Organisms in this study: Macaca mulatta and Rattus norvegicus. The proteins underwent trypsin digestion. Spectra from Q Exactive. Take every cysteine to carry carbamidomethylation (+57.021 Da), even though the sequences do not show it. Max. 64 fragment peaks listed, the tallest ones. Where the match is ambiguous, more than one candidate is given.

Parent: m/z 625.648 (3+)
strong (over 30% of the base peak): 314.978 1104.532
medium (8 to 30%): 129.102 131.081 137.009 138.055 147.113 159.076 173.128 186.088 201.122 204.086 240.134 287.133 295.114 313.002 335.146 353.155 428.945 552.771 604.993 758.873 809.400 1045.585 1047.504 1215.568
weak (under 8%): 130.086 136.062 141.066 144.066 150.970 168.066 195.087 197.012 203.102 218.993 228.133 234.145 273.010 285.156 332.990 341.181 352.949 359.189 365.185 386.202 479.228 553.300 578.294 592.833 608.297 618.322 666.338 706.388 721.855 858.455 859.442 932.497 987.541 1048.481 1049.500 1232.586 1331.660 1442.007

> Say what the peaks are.
y1 at 147.113; y3 at 365.185; y4 at 479.228; y5 at 578.294; y6 at 706.388; y9 at 1047.504; y10 at 1104.532; y10^2+ at 552.771; y11 at 1232.586; y12 at 1331.660; y12^2+ at 666.338; y14^2+ at 758.873; y15^2+ at 809.400; b2 at 159.076; b4 at 359.189; y1-H2O at 129.102; y1-NH3 at 130.086; y11-NH3 at 1215.568; y13-NH3^2+ at 721.855; b2-H2O at 141.066; b3-H2O at 240.134; b4-H2O at 341.181; a2 at 131.081; int GQV at 285.156; int TGQ at 287.133; int VTGQ at 386.202

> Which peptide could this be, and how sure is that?
1. GTVTGQVQGPEDKVNSMK (99%)

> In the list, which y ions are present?
y1, y3, y4, y5, y6, y9, y10, y11, y12, y14 and y15.

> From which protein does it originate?
Acylphosphatase (ACYP2, A0A1D5RJS7, Macaca mulatta), residues 74 to 91.